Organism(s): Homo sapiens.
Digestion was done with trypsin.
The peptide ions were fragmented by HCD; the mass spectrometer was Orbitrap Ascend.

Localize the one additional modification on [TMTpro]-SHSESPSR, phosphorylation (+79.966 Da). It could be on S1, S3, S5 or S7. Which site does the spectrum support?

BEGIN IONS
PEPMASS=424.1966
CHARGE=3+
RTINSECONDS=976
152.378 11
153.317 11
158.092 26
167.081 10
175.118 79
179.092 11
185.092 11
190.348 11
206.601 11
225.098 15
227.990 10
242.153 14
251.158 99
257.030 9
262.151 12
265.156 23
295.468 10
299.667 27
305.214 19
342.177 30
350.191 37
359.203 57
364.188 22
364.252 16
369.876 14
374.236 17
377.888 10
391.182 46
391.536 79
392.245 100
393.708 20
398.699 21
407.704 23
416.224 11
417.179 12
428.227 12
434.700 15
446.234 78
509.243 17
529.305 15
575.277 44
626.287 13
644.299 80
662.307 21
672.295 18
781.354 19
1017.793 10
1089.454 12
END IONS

Site assignment: S3 ([TMTpro]-SHS[Phospho]ESPSR). S3 accounts for b2++ at 265.156, b1 at 392.245 and b2 at 529.305, which S1 cannot do. Ion(s) y4 at 446.234 and y5 at 575.277: match for S3, no match for S5. Ion(s) y3 at 359.203, y4 at 446.234 and y5 at 575.277: match for S3, no match for S7.

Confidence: 0.99
Matched peaks:
175.12 → y1
262.15 → y2
359.20 → y3
446.23 → y4
575.28 → y5
392.25 → b1
529.31 → b2
265.16 → b2++
158.09 → y1-NH3
342.18 → y3-NH3
428.23 → y4-H2O
644.30 → y6-H3PO4
781.35 → y7-H3PO4
391.18 → y7-H3PO4++
299.67 → b3-H3PO4++
364.19 → b4-H3PO4++
407.70 → b5-H3PO4++
364.25 → a1
391.54 → p-H3PO4+++
167.08 → SP-H2O internal
185.09 → SP internal
305.21 → cleaved tag